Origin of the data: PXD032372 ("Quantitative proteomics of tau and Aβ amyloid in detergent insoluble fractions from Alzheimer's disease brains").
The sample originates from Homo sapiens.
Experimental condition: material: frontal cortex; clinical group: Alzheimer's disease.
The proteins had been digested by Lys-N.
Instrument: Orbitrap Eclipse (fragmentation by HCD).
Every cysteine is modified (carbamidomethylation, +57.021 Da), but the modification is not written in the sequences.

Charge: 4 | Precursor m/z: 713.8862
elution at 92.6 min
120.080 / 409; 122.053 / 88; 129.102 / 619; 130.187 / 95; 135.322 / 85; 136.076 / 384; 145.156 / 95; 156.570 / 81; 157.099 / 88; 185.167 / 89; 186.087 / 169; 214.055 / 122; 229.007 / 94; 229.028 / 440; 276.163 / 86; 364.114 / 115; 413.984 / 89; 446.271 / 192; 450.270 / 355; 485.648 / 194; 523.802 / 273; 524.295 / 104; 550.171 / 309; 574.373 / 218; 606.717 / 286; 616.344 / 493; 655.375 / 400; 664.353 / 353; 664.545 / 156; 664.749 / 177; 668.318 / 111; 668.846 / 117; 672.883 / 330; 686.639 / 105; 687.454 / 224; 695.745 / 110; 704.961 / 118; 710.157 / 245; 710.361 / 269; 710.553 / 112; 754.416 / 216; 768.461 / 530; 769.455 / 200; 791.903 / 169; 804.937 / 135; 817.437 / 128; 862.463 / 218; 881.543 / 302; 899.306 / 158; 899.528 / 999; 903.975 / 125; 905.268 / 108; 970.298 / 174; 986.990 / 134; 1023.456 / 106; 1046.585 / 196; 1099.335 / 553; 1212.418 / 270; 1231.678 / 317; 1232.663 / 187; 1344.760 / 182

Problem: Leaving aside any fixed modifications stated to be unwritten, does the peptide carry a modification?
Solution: Yes. Present: oxidation on M10.

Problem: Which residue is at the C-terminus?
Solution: A, that is, alanine.

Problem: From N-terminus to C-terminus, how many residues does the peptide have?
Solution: The peptide has 25 residues.

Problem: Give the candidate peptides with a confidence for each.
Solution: {"KLVDQALLTM(ox)DTYLGQFPDIKSRIA": "99%"}

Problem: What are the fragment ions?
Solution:
* 120.080 = immonium F
* 136.076 = immonium Y
* 186.087 = int(GQ)
* 364.114 = int(TM(ox)D)
* 446.271 = y4
* 450.270 = y8++
* 523.802 = y9++
* 574.373 = y5
* 616.344 = y11++
* 655.375 = b6
* 664.353 = b12-H2O++
* 672.883 = y12++
* 687.454 = y6
* 754.416 = y13++
* 768.461 = b7
* 804.937 = y14++
* 862.463 = y15++
* 881.543 = b8
* 899.528 = y8
* 903.975 = b16++
* 1046.585 = y9
* 1231.678 = y11
* 1344.760 = y12

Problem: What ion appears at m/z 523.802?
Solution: m/z 523.802 is due to y9++, that is, the last 9 residues (FPDIKSRIA), charge 2+.

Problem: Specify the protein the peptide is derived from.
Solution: Myc box-dependent-interacting protein 1 (BIN1, O00499), residues 117 to 141.

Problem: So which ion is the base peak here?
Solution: What appears at m/z 899.528 is y8, namely the last 8 residues (PDIKSRIA), charge 1+.